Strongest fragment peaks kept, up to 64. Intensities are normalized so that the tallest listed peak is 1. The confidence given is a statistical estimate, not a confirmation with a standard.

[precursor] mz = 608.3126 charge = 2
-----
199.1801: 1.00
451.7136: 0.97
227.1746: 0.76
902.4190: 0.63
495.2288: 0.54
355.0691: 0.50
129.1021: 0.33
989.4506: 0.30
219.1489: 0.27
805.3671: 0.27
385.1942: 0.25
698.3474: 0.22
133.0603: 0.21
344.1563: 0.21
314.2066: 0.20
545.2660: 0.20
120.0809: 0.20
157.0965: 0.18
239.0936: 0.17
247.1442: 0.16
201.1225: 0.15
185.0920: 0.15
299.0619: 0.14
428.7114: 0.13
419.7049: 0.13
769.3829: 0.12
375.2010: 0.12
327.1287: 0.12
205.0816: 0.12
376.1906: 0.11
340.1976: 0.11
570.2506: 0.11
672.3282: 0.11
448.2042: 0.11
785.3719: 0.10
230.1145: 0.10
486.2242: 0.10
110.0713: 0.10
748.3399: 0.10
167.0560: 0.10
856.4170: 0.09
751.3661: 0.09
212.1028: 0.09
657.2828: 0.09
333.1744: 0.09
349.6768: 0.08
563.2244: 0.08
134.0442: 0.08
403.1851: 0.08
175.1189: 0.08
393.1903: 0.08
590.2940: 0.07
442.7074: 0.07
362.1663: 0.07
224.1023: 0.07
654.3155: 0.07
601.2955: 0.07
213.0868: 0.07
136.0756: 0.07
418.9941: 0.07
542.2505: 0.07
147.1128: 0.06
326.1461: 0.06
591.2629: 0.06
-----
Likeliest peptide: LLSPGGKDDKAD (very high)
Modifications: none
Elemental formula: C51H86N14O20
Bond coverage: 9 of 11
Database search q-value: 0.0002
Stretches of unproven order: G6-K7
Peak identities: y1 = 134.0442; int SP-CO = 157.0965; int SP = 185.0920; a2 = 199.1801; int LS = 201.1225; y2 = 205.0816; int PGG = 212.1028; b2 = 227.1746; b3 = 314.2066; y3 = 333.1744; int PGGK = 340.1976; y8 2+ = 403.1851; y9-H2O 2+ = 442.7074; y4 = 448.2042; y9 2+ = 451.7136; y10-H2O 2+ = 486.2242; y10 2+ = 495.2288; y5 = 563.2244; int PGGKDD = 570.2506; y7 = 748.3399; y8 = 805.3671; y9 = 902.4190; y10 = 989.4506

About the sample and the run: The digesting enzyme was trypsin. Measured on Q Exactive (HCD).